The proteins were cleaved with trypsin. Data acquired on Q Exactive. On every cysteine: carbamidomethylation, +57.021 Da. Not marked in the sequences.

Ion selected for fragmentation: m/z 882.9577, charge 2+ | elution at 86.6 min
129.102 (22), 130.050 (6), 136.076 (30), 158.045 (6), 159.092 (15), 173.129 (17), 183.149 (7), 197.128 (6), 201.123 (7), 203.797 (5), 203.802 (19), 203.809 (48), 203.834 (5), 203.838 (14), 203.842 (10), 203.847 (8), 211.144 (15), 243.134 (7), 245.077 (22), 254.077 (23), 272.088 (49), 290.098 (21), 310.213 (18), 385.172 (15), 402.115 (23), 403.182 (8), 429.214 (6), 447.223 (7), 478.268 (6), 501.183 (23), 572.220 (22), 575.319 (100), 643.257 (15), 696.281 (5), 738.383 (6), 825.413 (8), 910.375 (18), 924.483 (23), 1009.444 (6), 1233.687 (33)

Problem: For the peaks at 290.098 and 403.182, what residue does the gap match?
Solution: The difference is 113.084, which corresponds to leucine or isoleucine (L/I), residue mass 113.084.

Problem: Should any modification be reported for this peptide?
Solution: No, nothing to report.

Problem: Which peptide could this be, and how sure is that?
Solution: DSSLEPLVVSYPPFSK [99%]

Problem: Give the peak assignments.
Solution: 129.102: y1-18, 136.076: imm Y, 173.129: internal-SL-28, 183.149: internal-PL-28, 201.123: internal-SL, 211.144: internal-PL, 243.134: internal-LE, 272.088: b3-18, 290.098: b3, 310.213: internal-PLV, 385.172: b4-18, 403.182: b4, 429.214: internal-PPFS, 447.223: internal-VSYP, 478.268: y4, 575.319: y5, 738.383: y6, 825.413: y7, 924.483: y8, 1233.687: y11

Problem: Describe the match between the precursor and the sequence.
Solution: Referenced to the computed m/z of 882.9564, the error is +1.5 ppm.

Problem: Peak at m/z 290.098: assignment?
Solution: m/z 290.098 is b3: the first 3 residues (DSS), charge 1+.

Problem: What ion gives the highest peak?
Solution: At m/z 575.319: y5, corresponding to the last 5 residues (PPFSK), charge 1+.